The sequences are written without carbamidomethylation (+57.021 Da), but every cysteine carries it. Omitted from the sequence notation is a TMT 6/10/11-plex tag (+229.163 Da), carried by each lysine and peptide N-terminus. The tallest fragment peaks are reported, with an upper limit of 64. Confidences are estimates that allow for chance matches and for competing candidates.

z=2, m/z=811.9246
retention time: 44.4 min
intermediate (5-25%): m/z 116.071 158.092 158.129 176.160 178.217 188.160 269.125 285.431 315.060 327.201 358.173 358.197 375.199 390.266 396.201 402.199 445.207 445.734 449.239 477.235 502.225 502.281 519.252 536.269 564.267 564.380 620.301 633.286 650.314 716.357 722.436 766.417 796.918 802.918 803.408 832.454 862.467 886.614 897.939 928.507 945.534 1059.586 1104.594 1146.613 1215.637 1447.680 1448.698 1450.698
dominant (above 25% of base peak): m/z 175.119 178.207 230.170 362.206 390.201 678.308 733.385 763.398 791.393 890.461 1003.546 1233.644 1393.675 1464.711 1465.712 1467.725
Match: CSSNLVLTGSAER
Confidence: near certain, 99%
Chemical formula: C63[13C]4H116N19[15N]O24S
Mass error: +3.1 ppm
Matched intensity: 68%
Cleavages seen: 10 of 12
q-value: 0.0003
From protein: Complement C2 (C2, A0ABI7YSI3)
Species: Felis catus
Stretches of unproven order: G9-S10, A11-E12
Fragment ions:
175.119 → y1 +R
375.199 → y3 +AE
519.252 → y5 +GS
620.301 → y6 +T
733.385 → y7 +L
832.454 → y8 +V
945.534 → y9 +L
1059.586 → y10 +N
1146.613 → y11 +S
1233.644 → y12 +S
390.201 → b1 +C
477.235 → b2 +S
564.267 → b3 +S
678.308 → b4 +N
791.393 → b5 +L
890.461 → b6 +V
1003.546 → b7 +L
1104.594 → b8 +T
158.092 → y1-NH3
358.173 → y3-NH3
445.207 → y4-NH3
502.225 → y5-NH3
716.357 → y7-NH3
928.507 → y9-NH3
1215.637 → y12-H2O
362.206 → a1
449.239 → a2
536.269 → a3
650.314 → a4
763.398 → a5
862.467 → a6
802.918 → prec-H2O(2+)
803.408 → prec-NH3(2+)
327.201 → int NLV
402.199 → int SSNL
230.170 → whole tag

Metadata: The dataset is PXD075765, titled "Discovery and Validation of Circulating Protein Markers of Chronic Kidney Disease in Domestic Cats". The sample was prepared from Felis catus. The sample was digested using trypsin. Instrument of acquisition: Orbitrap Fusion Lumos.